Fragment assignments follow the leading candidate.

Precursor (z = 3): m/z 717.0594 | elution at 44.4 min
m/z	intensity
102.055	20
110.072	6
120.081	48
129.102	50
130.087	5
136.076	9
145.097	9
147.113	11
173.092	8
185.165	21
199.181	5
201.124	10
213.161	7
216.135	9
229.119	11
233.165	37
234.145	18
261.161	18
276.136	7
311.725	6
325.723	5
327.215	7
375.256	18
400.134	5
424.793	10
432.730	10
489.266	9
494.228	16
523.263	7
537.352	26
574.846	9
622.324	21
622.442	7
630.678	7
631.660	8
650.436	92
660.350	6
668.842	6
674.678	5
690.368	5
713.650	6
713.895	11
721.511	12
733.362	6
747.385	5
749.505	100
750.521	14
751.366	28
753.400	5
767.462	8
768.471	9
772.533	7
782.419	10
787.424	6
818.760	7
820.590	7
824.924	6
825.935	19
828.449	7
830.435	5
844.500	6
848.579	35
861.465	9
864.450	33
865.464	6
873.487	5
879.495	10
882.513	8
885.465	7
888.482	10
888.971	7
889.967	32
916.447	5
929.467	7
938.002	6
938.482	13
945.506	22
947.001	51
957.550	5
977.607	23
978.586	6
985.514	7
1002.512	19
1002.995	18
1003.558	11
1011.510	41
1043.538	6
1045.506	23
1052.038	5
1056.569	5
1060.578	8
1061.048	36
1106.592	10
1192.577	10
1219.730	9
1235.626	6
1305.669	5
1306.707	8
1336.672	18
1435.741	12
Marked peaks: 147.11: y1, 690.37: y6, 1045.51: y9, 523.26: y9^2, 1192.58: y10, 1305.67: y11, 261.16: b2, 489.27: b4, 844.50: b7, 830.44: b14^2, 129.10: y1-H2O, 130.09: y1-NH3, 233.17: a2, 102.06: imm. E, 120.08: imm. F
Rank 1: FLIDINKLFPEEQ(+0.98)AETLK
ID confidence: tentative
Other possibilities: FLIDINKLFPEEQ(+0.98)AETIK, speculative
The I/L forms fit the peaks equally well.

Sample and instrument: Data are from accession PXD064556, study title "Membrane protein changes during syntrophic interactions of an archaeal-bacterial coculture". Organisms in this study: Nitratidesulfovibrio vulgaris str. Hildenborough and Methanococcus maripaludis S2. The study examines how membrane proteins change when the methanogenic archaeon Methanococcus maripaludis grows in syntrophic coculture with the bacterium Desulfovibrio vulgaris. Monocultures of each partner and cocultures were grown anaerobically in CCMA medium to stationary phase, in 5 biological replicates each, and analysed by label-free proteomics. Experimental condition: treatment: monoculture; material: whole cells; medium: CCMA medium, anaerobic, 37 °C; time: stationary phase. Protease for the digest: trypsin. The spectra come from Orbitrap Exploris 480, and fragmentation was by HCD.